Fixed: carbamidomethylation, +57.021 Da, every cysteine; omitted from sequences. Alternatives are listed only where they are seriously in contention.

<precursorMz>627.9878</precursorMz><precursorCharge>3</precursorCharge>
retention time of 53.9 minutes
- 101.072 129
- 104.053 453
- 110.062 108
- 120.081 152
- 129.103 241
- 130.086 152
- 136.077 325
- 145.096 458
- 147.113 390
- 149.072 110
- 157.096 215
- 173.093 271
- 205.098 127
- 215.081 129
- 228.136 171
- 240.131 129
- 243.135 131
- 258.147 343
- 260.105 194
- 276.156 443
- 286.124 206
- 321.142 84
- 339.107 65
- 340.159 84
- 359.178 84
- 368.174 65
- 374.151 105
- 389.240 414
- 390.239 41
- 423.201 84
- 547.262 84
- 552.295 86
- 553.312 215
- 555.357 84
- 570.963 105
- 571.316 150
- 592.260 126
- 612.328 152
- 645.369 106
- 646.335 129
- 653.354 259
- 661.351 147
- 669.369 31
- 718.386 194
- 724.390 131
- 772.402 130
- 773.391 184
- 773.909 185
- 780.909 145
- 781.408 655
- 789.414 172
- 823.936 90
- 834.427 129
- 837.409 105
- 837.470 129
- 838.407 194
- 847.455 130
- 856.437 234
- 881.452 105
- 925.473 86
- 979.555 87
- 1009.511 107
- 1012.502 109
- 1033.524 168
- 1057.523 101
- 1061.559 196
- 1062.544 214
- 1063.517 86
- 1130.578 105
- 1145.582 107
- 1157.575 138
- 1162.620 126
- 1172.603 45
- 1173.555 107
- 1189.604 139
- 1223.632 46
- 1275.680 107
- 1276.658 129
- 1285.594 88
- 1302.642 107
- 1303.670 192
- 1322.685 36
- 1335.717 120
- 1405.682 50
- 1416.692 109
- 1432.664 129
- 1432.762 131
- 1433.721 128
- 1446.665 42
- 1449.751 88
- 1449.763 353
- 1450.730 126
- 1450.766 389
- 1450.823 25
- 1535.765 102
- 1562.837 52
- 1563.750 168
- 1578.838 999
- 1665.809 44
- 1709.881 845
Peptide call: ATMQNLNDRLATYLEK with an M+1 precursor
Confidence: high, 90%
Could also be: nothing close
Modifications: none; Calculated mass: 1879.9462 Da; Intensity explained: 39%; Observed mass: 1880.942 Da (M+1 peak)
Annotation: y1 (147.113); y2 (276.156); y3 (389.240); y4 (552.295); y5 (653.354); y6 (724.390); y7 (837.470); y11 (1335.717); y12 (1449.763); y13++ (789.414); b2 (173.093); b10 (1157.575); y1-H2O (129.103); y1-NH3 (130.086); y2-H2O (258.147); y12-NH3 (1432.762); y13-NH3++ (780.909); b3-H2O (286.124); a2 (145.096); MQN internal (374.151); imm. Q (101.072); imm. M (104.053); imm. Y (136.077); y13-NH3++ isotope (781.408); y12 isotope (1450.766)

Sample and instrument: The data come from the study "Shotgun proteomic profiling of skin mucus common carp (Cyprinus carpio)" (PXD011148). The sample derives from Cyprinus carpio. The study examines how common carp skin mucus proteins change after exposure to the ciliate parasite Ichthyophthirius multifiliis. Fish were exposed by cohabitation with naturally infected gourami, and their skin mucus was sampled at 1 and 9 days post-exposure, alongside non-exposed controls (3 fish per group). Experimental condition: material: skin mucus; treatment: Ichthyophthirius multifiliis exposure by cohabitation; time: 9 days post-exposure; group: exposed 9 days. enzyme=trypsin. Data were collected on TripleTOF 5600.